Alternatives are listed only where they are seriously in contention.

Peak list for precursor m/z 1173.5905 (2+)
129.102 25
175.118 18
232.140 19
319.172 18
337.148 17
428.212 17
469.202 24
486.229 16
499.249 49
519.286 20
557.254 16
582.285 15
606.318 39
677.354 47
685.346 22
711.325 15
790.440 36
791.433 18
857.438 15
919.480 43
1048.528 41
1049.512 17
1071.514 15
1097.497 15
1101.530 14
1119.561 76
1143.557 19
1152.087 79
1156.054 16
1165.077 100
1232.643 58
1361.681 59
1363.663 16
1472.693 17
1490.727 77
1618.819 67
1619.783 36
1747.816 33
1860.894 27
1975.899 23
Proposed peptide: (+43.01)-KQADLEKEELAEELASSLSGR, probability 99%
PTMs: carbamylation on the N-terminus; Elemental formula: C97H164N28O39; Calculated monoisotopic mass: 2345.1710 Da; Precursor error: -2.0 ppm; Bond coverage: 15 of 20; Source protein: Myosin-11 (MYH11, P35749); Location: 1704-1724; Order not shown by the fragments: K1-D4, L5-E6, S17-L18
Assigned peaks:
175.12	y(1)
232.14	y(2)
319.17	y(3)
519.29	y(5)
606.32	y(6)
677.35	y(7)
790.44	y(8)
919.48	y(9)
1048.53	y(10)
1119.56	y(11)
1232.64	y(12)
1361.68	y(13)
1490.73	y(14)
1618.82	y(15)
486.23	b(4)
469.20	b(4)-NH3
582.29	b(5)-NH3
711.33	b(6)-NH3
1097.50	b(9)-NH3
1049.51	b(19)-NH3++
1165.08	parent-NH3++
428.21	internal-QADL

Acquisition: Organism of origin: Homo sapiens. Recorded for this sample: clinical group: histologically normal; time: adult; material: prostate; extract: basic reversed-phase peptide fractionation; method: basic reversed-phase fractionation, LTQ Orbitrap Elite; fraction: 04. The digestion used trypsin. Fragmentation used: HCD.